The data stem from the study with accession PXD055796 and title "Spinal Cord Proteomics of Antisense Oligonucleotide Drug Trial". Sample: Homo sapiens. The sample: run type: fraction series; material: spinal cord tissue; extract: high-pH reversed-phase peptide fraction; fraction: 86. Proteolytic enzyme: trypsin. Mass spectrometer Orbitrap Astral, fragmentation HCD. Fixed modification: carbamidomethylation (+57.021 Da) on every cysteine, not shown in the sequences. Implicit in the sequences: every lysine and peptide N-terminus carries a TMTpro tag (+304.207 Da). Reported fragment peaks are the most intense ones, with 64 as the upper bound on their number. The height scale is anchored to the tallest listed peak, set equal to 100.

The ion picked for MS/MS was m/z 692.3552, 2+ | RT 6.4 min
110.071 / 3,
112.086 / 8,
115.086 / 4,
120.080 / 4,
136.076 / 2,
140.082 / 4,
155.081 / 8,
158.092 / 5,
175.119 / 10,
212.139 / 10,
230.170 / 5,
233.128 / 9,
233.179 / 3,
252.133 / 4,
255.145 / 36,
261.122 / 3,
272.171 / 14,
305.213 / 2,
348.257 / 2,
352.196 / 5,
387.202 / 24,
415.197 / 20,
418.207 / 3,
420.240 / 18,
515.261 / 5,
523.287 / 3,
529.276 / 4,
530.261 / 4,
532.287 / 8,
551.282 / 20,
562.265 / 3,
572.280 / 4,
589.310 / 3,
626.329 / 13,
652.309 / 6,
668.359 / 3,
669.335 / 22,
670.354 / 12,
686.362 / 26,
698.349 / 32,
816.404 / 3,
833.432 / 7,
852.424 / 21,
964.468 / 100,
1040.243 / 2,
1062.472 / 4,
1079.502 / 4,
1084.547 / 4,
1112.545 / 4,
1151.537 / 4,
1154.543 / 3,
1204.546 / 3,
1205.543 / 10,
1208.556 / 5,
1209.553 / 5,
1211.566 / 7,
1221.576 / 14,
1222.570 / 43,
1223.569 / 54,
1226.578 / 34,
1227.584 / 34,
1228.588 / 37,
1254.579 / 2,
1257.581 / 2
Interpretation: DMFPGPYPR (0.99)
Elemental formula: C58[13C]7H95N13[15N]2O16S | Cleavages seen: 7 of 8 | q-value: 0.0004 | Measured neutral mass: 1382.696 Da
Fragment ions: 175.119 is y1, 272.171 is y2, 532.287 is y4, 589.310 is y5, 686.362 is y6, 833.432 is y7, 964.468 is y8, 420.240 is b1, 551.282 is b2, 698.349 is b3, 852.424 is b5, 1112.545 is b7, 158.092 is y1-NH3, 255.145 is y2-NH3, 418.207 is y3-NH3, 515.261 is y4-NH3, 572.280 is y5-NH3, 669.335 is y6-NH3, 816.404 is y7-NH3, 523.287 is a2, 670.354 is a3, 1084.547 is a7, 155.081 is int PG, 233.128 is int PY-CO, 252.133 is int PGP, 261.122 is int PY, 415.197 is int PGPY, 112.086 is R-NH3 immonium, 120.080 is F immonium, 136.076 is Y immonium, 305.213 is tag ion